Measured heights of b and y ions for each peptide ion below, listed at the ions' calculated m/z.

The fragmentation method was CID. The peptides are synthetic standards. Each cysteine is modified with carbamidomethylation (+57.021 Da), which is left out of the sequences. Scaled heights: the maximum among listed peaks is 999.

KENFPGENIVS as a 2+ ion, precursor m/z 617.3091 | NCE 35
205.118; 70 y(2)
372.188; 20 b(3)
432.245; 30 y(4)
515.254; 310 b(9)^2+
519.256; 639 b(4)
561.288; 10 y(5)
564.788; 999 b(10)^2+
715.362; 420 y(7)
802.373; 70 b(7)
862.430; 30 y(8)
916.416; 50 b(8)
1029.500; 420 b(9)
1128.568; 20 b(10)

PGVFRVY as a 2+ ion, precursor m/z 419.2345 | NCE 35
155.081; 450 b(2)
182.081; 180 y(1)
254.150; 230 b(3)
279.163; 230 b(5)^2+
281.150; 50 y(2)
328.698; 400 b(6)^2+
342.197; 30 y(5)^2+
401.218; 60 b(4)
437.251; 150 y(3)
557.319; 90 b(5)
584.319; 929 y(4)
656.388; 200 b(6)
683.388; 569 y(5)
740.409; 999 y(6)

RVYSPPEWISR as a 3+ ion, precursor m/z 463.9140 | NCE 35
175.119; 70 y(1)
253.640; 10 b(4)^2+
262.151; 420 y(2)
281.161; 490 y(4)^2+
302.166; 529 b(5)^2+
350.692; 350 b(6)^2+
375.235; 699 y(3)
394.208; 100 y(6)^2+
415.214; 729 b(7)^2+
419.240; 120 b(3)
442.735; 999 y(7)^2+
486.251; 70 y(8)^2+
506.272; 989 b(4)
508.253; 579 b(8)^2+
561.314; 959 y(4)
564.795; 410 b(9)^2+
603.325; 100 b(5)
608.311; 100 b(10)^2+
617.317; 10 y(10)^2+
690.357; 340 y(5)
787.410; 420 y(6)
829.420; 380 b(7)
1015.500; 30 b(8)

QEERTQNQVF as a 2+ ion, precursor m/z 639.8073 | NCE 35
258.108; 25 b(2)
265.155; 87 y(2)
387.151; 25 b(3)
393.213; 25 y(3)
443.704; 62 b(7)^2+
507.734; 537 b(8)^2+
543.252; 262 b(4)
557.268; 999 b(9)^2+
736.362; 25 y(6)
772.358; 75 b(6)
886.401; 62 b(7)
892.464; 25 y(7)
1014.460; 100 b(8)
1021.506; 37 y(8)

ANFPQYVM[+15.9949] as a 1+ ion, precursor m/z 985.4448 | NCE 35
428.185; 30 y(3)
558.267; 60 b(5)
653.296; 759 y(5)
721.330; 320 b(6)
800.365; 380 y(6)
820.399; 999 b(7)

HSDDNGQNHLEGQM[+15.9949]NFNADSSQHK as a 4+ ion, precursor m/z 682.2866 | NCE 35
225.098; 31 b(2)
234.445; 21 y(6)^3+
284.172; 51 y(2)
285.101; 10 b(5)^2+
293.651; 41 y(5)^2+
296.139; 93 y(8)^3+
313.612; 21 b(6)^2+
340.125; 21 b(3)
351.164; 103 y(6)^2+
373.492; 10 b(10)^3+
377.641; 31 b(7)^2+
383.176; 10 y(10)^3+
386.683; 51 y(7)^2+
412.230; 31 y(3)
434.663; 10 b(8)^2+
435.513; 51 b(12)^3+
443.704; 103 y(8)^2+
455.152; 113 b(4)
474.874; 21 y(12)^3+
478.199; 31 b(13)^3+
493.881; 103 y(13)^3+
499.262; 124 y(4)
503.192; 155 b(9)^2+
517.239; 51 y(9)^2+
527.211; 288 b(14)^3+
536.895; 31 y(14)^3+
559.734; 227 b(10)^2+
565.226; 113 b(15)^3+
569.195; 72 b(5)
574.260; 93 y(10)^2+
586.294; 288 y(5)
614.248; 700 b(16)^3+
620.276; 134 y(16)^3+
624.255; 505 b(11)^2+
626.216; 93 b(6)
647.778; 155 y(11)^2+
652.766; 505 b(12)^2+
658.290; 268 y(17)^3+
675.942; 72 b(18)^3+
701.321; 463 y(6)
714.284; 21 b(19)^3+
716.795; 803 b(13)^2+
719.984; 31 y(19)^3+
740.318; 93 y(13)^2+
743.295; 21 b(20)^3+
754.275; 103 b(7)
757.998; 237 y(20)^3+
772.358; 669 y(7)
790.313; 525 b(14)^2+
796.340; 93 y(21)^3+
804.839; 165 y(14)^2+
834.683; 185 y(22)^3+
847.335; 886 b(15)^2+
860.678; 124 b(23)^3+
861.381; 237 y(15)^2+
863.693; 258 y(23)^3+
868.318; 144 b(8)
886.401; 999 y(8)
920.869; 258 b(16)^2+
929.910; 93 y(16)^2+
977.890; 144 b(17)^2+
986.932; 31 y(17)^2+
1005.377; 21 b(9)
1013.409; 41 b(18)^2+
1033.470; 93 y(9)
1070.922; 82 b(19)^2+
1114.438; 10 b(20)^2+
1118.461; 10 b(10)
1136.493; 10 y(20)^2+
1147.513; 31 y(10)
1221.984; 21 b(22)^2+

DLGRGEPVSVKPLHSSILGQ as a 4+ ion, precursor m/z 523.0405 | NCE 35
204.098; 40 y(2)
412.717; 20 b(8)^2+
456.233; 20 b(9)^2+
487.952; 30 y(14)^3+
505.767; 30 b(10)^2+
553.965; 60 b(16)^3+
591.660; 300 b(17)^3+
604.330; 10 y(6)
618.341; 20 b(12)^2+
621.015; 70 y(18)^3+
628.305; 20 b(6)
629.355; 889 b(18)^3+
633.364; 20 y(12)^2+
648.362; 999 b(19)^3+
824.426; 20 b(8)
886.986; 20 b(17)^2+

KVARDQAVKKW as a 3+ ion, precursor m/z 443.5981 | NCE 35
205.097; 90 y(1)
228.171; 10 b(2)
285.672; 10 b(5)^2+
316.200; 10 y(5)^2+
333.192; 80 y(2)
380.229; 70 y(6)^2+
434.754; 30 b(8)^2+
437.743; 50 y(7)^2+
461.287; 20 y(3)
498.801; 260 b(9)^2+
551.312; 340 y(9)^2+
560.355; 20 y(4)
562.849; 200 b(10)^2+
570.336; 40 b(5)
600.846; 999 y(10)^2+
759.451; 20 y(6)
769.432; 20 b(7)
868.500; 60 b(8)

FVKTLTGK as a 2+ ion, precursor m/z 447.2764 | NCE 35
147.113; 20 y(1)
204.134; 40 y(2)
247.144; 170 b(2)
305.182; 50 y(3)
324.208; 160 y(6)^2+
374.224; 90 b(7)^2+
375.239; 20 b(3)
418.266; 50 y(4)
476.287; 20 b(4)
519.314; 340 y(5)
589.371; 20 b(5)
647.409; 999 y(6)
690.419; 30 b(6)
746.477; 50 y(7)
747.440; 50 b(7)

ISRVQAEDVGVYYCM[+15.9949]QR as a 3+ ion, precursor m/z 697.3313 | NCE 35
228.650; 10 b(4)^2+
303.178; 40 y(2)
305.625; 30 y(4)^2+
357.224; 20 b(3)
387.157; 170 y(5)^2+
450.213; 200 y(3)
456.293; 10 b(4)
468.689; 549 y(6)^2+
499.767; 130 b(9)^2+
518.223; 130 y(7)^2+
528.278; 210 b(10)^2+
546.734; 230 y(8)^2+
577.812; 719 b(11)^2+
584.352; 60 b(5)
596.268; 70 y(9)^2+
610.244; 609 y(4)
653.781; 50 y(10)^2+
655.389; 40 b(6)
659.344; 739 b(12)^2+
718.303; 20 y(11)^2+
740.875; 350 b(13)^2+
753.821; 40 y(12)^2+
773.307; 889 y(5)
784.431; 70 b(7)
820.891; 170 b(14)^2+
894.408; 120 b(15)^2+
899.458; 70 b(8)
936.370; 999 y(6)
945.435; 20 y(15)^2+
958.438; 240 b(16)^2+
998.527; 180 b(9)
1035.439; 70 y(7)
1055.548; 210 b(10)
1092.460; 190 y(8)
1154.616; 320 b(11)
1317.680; 70 b(12)
1480.743; 20 b(13)

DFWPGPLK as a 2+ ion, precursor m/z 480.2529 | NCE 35
263.103; 300 b(2)
349.205; 100 y(6)^2+
414.271; 30 y(4)
449.182; 490 b(3)
511.324; 999 y(5)
546.235; 20 b(4)
697.403; 779 y(6)
813.393; 30 b(7)